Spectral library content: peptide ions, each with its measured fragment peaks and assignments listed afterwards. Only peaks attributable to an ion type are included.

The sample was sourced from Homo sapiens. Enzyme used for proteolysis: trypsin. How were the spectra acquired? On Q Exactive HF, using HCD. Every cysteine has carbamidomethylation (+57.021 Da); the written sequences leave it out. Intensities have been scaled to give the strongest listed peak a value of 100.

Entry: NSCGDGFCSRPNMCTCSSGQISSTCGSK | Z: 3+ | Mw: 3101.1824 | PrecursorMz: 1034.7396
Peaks
(129.103, 4) [y1-H2O]
(130.087, 3) [y1-NH3]
(133.044, 40) [imm C(cam)]
(147.114, 4) [y1]
(174.088, 22) [a2]
(184.073, 3) [b2-H2O]
(186.088, 4) [internal-GQ]
(202.083, 26) [b2]
(212.103, 9) [internal-PN]
(218.059, 8) [internal-CG]
(234.145, 7) [y2]
(248.071, 9) [internal-SC]
(262.086, 7) [internal-CT]
(273.121, 3) [internal-SGQ]
(291.167, 15) [y3]
(305.092, 4) [internal-SCG]
(333.087, 18) [internal-CGD]
(343.146, 4) [internal-PNM]
(344.104, 13) [b3-H2O]
(345.085, 6) [b3-NH3]
(362.113, 25) [b3]
(390.110, 3) [internal-CGDG]
(402.110, 3) [b4-NH3]
(419.139, 4) [b4]
(420.120, 6) [internal-SCGD]
(451.197, 27) [y4]
(503.176, 4) [internal-PNMC]
(516.151, 3) [b5-H2O]
(517.138, 7) [b5-NH3]
(534.160, 8) [b5]
(552.246, 22) [y5]
(573.176, 3) [b6-H2O]
(639.278, 33) [y6]
(708.297, 5) [y7-H2O]
(720.248, 4) [b7-H2O]
(721.221, 7) [b7-NH3]
(726.310, 100) [y7]
(738.255, 4) [b7]
(821.370, 4) [y8-H2O]
(839.396, 42) [y8]
(950.420, 7) [y9-NH3]
(967.461, 9) [y9]
(981.394, 8) [y18(2+)]
(1024.481, 38) [y10]
(1059.442, 10) [y19(2+)]
(1102.970, 15) [y20(2+)]
(1111.511, 28) [y11]
(1123.409, 6) [b10-H2O]
(1124.392, 9) [b10-NH3]
(1141.417, 19) [b10]
(1174.465, 8) [y21-NH3(2+)]
(1180.517, 3) [y12-H2O]
(1182.991, 25) [y21(2+)]
(1198.541, 30) [y12]
(1256.505, 8) [y22(2+)]
(1276.514, 5) [y23-NH3(2+)]
(1285.025, 29) [y23(2+)]
(1341.545, 4) [y13-NH3]
(1342.550, 12) [y24(2+)]
(1352.508, 4) [b12]
(1358.576, 16) [y13]
(1362.558, 7) [y25-NH3(2+)]
(1371.049, 33) [y25(2+)]
(1442.578, 7) [y14-NH3]
(1451.063, 9) [y26(2+)]
(1459.619, 10) [y14]
(1483.545, 4) [b13]
(1619.645, 7) [y15]
Match confidence: 99%

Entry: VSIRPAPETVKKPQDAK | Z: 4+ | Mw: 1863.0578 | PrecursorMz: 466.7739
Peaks
(129.103, 100) [y1-H2O]
(129.114, 5) [imm R]
(130.087, 11) [y1-NH3]
(147.114, 17) [y1]
(159.114, 14) [a2]
(187.109, 8) [b2]
(200.140, 5) [y2-H2O]
(201.124, 11) [y2-NH3]
(218.151, 50) [y2]
(341.147, 10) [internal-PQD]
(357.226, 6) [internal-SIR]
(407.743, 10) [y7(2+)]
(412.186, 4) [internal-PQDA]
(414.239, 5) [y11(3+)]
(507.802, 12) [y9(2+)]
(558.289, 46) [y5]
(559.995, 11) [y15(3+)]
(560.330, 16) [y15(3+) M+1]
(563.320, 5) [y10-H2O(2+)]
(589.005, 53) [y16(3+)]
(596.389, 8) [a6]
(620.855, 8) [y11(2+)]
(624.385, 29) [b6]
(686.385, 20) [y6]
(774.434, 24) [y14-NH3(2+)]
(814.486, 17) [y7]
(850.487, 5) [b8]
(923.532, 8) [a9]
(951.533, 10) [b9]
Match confidence: 99%

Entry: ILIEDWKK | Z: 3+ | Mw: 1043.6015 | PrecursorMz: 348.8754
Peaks
(129.103, 54) [y1-H2O]
(130.088, 7) [y1-NH3]
(147.113, 12) [y1]
(159.092, 26) [imm W]
(199.181, 100) [a2]
(215.139, 14) [internal-IE-CO]
(222.635, 9) [y3-NH3(2+)]
(227.177, 21) [b2]
(231.148, 4) [y3(2+)]
(243.135, 10) [internal-IE]
(245.076, 3) [internal-ED]
(257.199, 7) [y2-H2O]
(274.122, 4) [internal-DW-CO]
(275.208, 24) [y2]
(302.116, 4) [internal-DW]
(315.182, 15) [internal-WK]
(344.180, 7) [y5-H2O(2+)]
(358.163, 10) [internal-IED]
(409.726, 9) [y6(2+)]
(431.155, 9) [internal-EDW]
(461.289, 31) [y3]
(466.262, 5) [y7(2+)]
(576.315, 25) [y4]
(687.347, 19) [y5-H2O]
(705.357, 73) [y5]
(818.445, 19) [y6]
Match confidence: 99%

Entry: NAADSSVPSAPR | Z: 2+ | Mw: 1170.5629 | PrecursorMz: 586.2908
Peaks
(158.093, 44) [a2]
(169.061, 7) [b2-NH3]
(175.120, 21) [y1]
(186.088, 47) [b2]
(239.115, 9) [b3-H2O]
(240.098, 11) [b3-NH3]
(255.146, 7) [y2-NH3]
(257.124, 16) [b3]
(258.109, 5) [internal-AAD]
(272.172, 8) [y2]
(343.211, 6) [y3]
(372.152, 9) [b4]
(510.266, 5) [y5-NH3]
(520.758, 23) [y11-NH3(2+)]
(527.295, 100) [y5]
(626.368, 15) [y6]
(713.395, 21) [y7]
(800.426, 49) [y8]
(915.456, 53) [y9]
(968.480, 5) [y10-H2O]
(986.493, 45) [y10]
(1040.505, 14) [y11-NH3]
Match confidence: 99%